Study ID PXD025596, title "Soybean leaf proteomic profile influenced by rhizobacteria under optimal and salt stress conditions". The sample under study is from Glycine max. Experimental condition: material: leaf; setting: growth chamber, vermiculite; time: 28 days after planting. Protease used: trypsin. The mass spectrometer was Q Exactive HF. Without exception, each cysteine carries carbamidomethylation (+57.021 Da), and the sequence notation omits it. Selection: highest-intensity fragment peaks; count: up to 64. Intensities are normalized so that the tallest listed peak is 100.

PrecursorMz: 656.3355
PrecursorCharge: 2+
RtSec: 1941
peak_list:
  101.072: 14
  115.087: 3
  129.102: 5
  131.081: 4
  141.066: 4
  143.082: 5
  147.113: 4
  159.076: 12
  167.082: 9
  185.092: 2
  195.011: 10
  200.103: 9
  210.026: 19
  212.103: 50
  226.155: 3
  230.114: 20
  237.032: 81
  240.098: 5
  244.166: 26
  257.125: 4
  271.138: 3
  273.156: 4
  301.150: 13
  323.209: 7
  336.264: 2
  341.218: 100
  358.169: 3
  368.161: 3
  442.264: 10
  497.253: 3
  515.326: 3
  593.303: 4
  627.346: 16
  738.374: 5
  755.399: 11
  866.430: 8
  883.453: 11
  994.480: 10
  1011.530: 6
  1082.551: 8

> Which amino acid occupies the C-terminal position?
Lysine [K].

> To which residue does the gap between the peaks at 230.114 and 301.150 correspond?
gap=71.036; residue=alanine (A); residue mass=71.037

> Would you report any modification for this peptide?
Nope.

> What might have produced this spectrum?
{"ASAAQQQGQTPPK": "secure"}

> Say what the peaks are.
341.218: y3
212.103: b3-H2O
244.166: y2
230.114: b3
627.346: y6
101.072: imm Q
301.150: b4
159.076: b2
755.399: y7
883.453: y8
442.264: y4
200.103: internal AQ
866.430: y8-NH3
1082.551: y10
323.209: y3-H2O
1011.530: y9
129.102: y1-H2O
143.082: internal AA
738.374: y7-NH3
131.081: a2
147.113: y1
273.156: a4
141.066: b2-H2O
257.125: internal QQ
497.253: y9-H2O++
271.138: internal AAQ
358.169: internal SAAQ
226.155: y2-H2O
115.087: internal AA-CO

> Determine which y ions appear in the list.
y1, y2, y3, y4, y6, y7, y8, y9 and y10.

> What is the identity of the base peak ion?
Peak at m/z 341.218, assigned y3: the last 3 residues (PPK), charge 1+.

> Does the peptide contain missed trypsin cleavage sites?
No missed cleavages.

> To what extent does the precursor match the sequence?
The calculated m/z is 656.3362, so the error is -1.1 ppm.